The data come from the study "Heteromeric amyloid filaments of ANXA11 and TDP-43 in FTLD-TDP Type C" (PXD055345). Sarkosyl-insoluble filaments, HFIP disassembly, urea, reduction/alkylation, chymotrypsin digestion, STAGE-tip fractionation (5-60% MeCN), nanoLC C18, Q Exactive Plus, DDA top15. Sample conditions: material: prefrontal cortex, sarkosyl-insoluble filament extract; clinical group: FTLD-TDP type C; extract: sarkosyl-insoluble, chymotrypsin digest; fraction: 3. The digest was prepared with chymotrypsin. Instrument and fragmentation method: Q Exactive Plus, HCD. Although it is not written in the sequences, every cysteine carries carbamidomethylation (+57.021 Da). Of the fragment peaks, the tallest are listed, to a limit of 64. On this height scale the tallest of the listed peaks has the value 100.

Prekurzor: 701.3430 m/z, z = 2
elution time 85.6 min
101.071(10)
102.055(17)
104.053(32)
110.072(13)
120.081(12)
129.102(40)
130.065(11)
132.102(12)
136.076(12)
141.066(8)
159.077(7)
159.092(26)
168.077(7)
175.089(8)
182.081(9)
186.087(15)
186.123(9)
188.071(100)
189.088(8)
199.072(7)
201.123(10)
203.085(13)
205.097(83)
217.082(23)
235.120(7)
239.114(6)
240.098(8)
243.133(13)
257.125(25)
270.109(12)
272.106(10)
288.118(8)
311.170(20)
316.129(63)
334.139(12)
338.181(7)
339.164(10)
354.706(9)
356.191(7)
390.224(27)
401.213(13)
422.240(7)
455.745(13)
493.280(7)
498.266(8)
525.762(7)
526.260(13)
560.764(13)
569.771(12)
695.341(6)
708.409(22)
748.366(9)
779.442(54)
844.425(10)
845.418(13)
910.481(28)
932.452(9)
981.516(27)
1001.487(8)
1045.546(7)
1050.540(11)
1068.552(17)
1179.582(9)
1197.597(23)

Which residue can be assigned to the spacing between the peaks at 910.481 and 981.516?
A gap of 71.035 fits alanine (A), residue mass 71.037.

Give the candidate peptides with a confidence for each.
TGKGGPPLAMASEW (near certain)

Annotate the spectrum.
205.097 is y_1 | 316.129 is y_2-18 | 779.442 is b_9 | 104.053 is immonium M | 910.481 is b_10 | 981.516 is b_11 | 390.224 is b_9^2 | 159.092 is immonium W | 1197.597 is b_13 | 217.082 is int. SE | 708.409 is b_8 | 102.055 is immonium E | 1068.552 is b_12 | 401.213 is b_5 | 455.745 is b_10^2 | 203.085 is int. AM | 334.139 is y_2 | 270.109 is int. ASE-18 | 1050.540 is b_12-18 | 354.706 is b_8^2 | 186.123 is int. GK | 1179.582 is b_13-18 | 288.118 is int. ASE | 498.266 is b_6 | 141.066 is b_2-18 | 175.089 is int. AM-28 | 189.088 is int. SE-28 | 159.077 is b_2 | 199.072 is int. SE-18

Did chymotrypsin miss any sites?
Yes, 1: after L8.

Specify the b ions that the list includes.
b2, b5, b6, b8, b9, b10, b11, b12 and b13.